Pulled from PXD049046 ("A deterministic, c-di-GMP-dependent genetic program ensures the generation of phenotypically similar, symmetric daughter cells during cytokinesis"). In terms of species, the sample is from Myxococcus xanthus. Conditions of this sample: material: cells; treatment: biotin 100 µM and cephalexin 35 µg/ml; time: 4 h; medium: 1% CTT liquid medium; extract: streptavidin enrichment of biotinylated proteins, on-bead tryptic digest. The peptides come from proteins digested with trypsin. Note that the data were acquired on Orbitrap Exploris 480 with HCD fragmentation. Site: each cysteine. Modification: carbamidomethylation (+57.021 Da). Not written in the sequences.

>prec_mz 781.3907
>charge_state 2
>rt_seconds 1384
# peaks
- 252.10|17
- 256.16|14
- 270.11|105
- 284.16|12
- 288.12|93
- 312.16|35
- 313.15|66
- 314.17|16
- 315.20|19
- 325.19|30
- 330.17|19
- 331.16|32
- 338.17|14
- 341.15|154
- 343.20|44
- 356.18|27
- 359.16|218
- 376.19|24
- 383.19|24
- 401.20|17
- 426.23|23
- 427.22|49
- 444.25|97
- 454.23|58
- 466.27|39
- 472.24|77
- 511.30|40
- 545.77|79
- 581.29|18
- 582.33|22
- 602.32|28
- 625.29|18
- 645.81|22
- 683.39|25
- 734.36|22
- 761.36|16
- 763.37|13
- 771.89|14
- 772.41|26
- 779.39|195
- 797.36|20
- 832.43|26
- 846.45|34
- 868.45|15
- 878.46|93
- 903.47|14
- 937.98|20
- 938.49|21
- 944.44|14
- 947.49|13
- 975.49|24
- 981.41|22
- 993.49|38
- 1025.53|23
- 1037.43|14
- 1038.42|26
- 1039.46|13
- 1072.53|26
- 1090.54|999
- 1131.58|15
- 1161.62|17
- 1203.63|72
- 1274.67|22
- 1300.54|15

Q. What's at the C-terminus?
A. Lysine [K].

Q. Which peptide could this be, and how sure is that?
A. ESAALPDVPTDATFK (confident)

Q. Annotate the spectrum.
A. y_10 (1090.54) | b_4 (359.16) | y_7 (779.39) | b_4-H2O (341.15) | b_3-H2O (270.11) | a_5 (444.25) | b_3 (288.12) | y_8 (878.46) | y_10²⁺ (545.77) | b_5 (472.24) | y_11 (1203.63) | b_5-H2O (454.23) | internal-SAAL (343.20) | y_4 (466.27) | y_9 (993.49) | internal-PDV (312.16) | a_4 (331.16) | y_11²⁺ (602.32) | y_10-H2O (1072.53) | y_9-H2O (975.49) | y_12 (1274.67) | internal-PDVPTD (625.29)
Probable co-eluting peptide: GQGPETTIVHHAAPAPVAASVGVEYTAPAAPR (4+, m/z 781.40): y_5 (511.30) | y_6 (582.33) | y_7 (683.39) | y_8 (846.45) | y_11 (1131.58)